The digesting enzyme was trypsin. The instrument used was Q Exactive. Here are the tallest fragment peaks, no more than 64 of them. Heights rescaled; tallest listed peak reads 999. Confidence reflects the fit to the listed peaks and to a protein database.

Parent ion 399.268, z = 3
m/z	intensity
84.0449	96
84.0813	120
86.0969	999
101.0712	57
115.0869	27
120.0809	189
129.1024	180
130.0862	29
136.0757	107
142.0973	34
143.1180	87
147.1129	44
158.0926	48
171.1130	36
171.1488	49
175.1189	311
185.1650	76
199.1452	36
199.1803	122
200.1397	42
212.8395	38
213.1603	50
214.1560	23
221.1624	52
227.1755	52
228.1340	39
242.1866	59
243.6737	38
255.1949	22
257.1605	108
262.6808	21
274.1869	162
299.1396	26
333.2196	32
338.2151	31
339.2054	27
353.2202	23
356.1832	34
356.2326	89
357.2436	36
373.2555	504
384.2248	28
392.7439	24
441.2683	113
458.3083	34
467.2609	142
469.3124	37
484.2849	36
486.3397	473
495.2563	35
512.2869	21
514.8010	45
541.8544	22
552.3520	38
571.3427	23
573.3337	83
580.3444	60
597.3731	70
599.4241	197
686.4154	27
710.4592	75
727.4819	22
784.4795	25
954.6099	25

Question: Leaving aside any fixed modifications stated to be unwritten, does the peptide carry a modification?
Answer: No, there is none to report.

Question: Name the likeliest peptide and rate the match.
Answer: LKNLQILVVR
Probability correct: 99%

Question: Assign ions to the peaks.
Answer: imm. Q-NH3 = 84.04; imm. K-NH3 = 84.08; imm. L/I = 86.10; imm. Q = 101.07; y1-NH3+ = 158.09; int. VV-CO = 171.15; y1+ = 175.12; int. LV-CO = 185.17; int. VV = 199.15; int. IL-CO = 199.18; int. NL-CO = 200.14; int. LV = 213.16; int. IL = 227.18; int. NL = 228.13; b2+ = 242.19; y4++ = 243.67; y2-NH3+ = 257.16; y2+ = 274.19; b3-H2O+ = 338.22; b3-NH3+ = 339.21; b3+ = 356.23; y3+ = 373.26; b4+ = 469.31; int. KNLQ = 484.28; y4+ = 486.34; y9++ = 541.85; b5-NH3+ = 580.34; b5+ = 597.37; y5+ = 599.42; b6+ = 710.46; y6+ = 727.48; y8+ = 954.61